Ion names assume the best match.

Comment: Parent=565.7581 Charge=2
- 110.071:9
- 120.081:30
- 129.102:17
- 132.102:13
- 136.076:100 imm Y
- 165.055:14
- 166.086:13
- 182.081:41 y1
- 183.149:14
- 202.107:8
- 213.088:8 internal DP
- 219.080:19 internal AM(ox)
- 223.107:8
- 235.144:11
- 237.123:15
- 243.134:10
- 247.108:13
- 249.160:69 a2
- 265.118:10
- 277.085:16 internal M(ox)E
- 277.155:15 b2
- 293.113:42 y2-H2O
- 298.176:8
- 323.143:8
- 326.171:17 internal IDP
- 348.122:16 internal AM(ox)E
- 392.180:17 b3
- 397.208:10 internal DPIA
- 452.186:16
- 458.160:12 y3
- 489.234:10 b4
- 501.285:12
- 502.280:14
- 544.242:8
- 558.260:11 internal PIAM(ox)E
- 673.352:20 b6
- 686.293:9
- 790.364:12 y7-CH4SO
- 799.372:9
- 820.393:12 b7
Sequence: YIDPIAM(ox)EY, probability 0.99
Modifications: oxidation on M7; Theoretical neutral mass: 1129.5002 Da; Matched intensity: 62%; Backbone bonds with an ion: 6 of 8; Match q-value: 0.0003; Species: Homo sapiens; Neutral mass: 1129.502 Da

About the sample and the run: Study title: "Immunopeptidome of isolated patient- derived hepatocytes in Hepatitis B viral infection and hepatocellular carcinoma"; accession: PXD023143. Sample species: Homo sapiens. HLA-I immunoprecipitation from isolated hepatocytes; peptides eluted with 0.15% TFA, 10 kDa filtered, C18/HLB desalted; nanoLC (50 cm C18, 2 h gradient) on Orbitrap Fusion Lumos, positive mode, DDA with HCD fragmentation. Sample conditions: extract: HLA-I bound peptides (immunoprecipitation). Undigested sample; no protease applied. Instrument: Orbitrap Fusion Lumos; fragmentation: HCD.